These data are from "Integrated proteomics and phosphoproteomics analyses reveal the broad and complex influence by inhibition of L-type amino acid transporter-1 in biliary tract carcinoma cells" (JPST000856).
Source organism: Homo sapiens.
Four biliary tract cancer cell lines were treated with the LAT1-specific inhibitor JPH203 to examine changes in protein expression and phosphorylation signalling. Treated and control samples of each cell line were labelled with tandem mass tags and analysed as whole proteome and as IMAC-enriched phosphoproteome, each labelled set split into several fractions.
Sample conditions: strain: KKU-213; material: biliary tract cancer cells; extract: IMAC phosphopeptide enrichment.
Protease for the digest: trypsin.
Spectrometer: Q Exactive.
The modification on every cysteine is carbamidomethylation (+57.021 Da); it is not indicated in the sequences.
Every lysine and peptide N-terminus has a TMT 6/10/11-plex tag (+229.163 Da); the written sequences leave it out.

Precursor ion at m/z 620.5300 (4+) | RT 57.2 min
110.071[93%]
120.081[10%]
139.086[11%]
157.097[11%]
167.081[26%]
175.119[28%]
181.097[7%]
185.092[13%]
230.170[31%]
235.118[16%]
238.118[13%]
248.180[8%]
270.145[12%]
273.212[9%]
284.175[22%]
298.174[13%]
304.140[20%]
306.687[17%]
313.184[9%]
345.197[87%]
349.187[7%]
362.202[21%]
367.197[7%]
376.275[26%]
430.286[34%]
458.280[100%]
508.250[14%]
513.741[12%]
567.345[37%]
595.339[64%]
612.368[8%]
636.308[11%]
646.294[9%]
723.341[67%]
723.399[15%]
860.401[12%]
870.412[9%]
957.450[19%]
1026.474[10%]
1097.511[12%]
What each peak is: 175.119 is y1, 508.250 is y4, 636.308 is y5, 723.341 is y6, 860.401 is y7, 957.450 is y8, 345.197 is b1, 458.280 is b2, 595.339 is b3, 298.174 is b3++, 723.399 is b4, 362.202 is b4++, 1026.474 is y9-H3PO4, 513.741 is y9-H3PO4++, 1097.511 is y10-H3PO4, 430.286 is a2, 567.345 is a3, 157.097 is int(PS-CO), 167.081 is int(PS-H2O), 185.092 is int(PS), 235.118 is int(PH), 110.071 is imm. H, 120.081 is imm. F, 230.170 is whole tag
Candidate peptides:
1. DLHQPSLS[Phospho]PAS[Phospho]PHSQGFER	80%
2. DLHQPS[Phospho]LSPAS[Phospho]PHSQGFER	15%
Too few site-determining ions to place the modification firmly.
Protein: Oxysterol-binding protein-related protein 8 (OSBPL8, Q9BZF1); Location: 58-76; Species: Homo sapiens; Precursor neutral mass: 2478.091 Da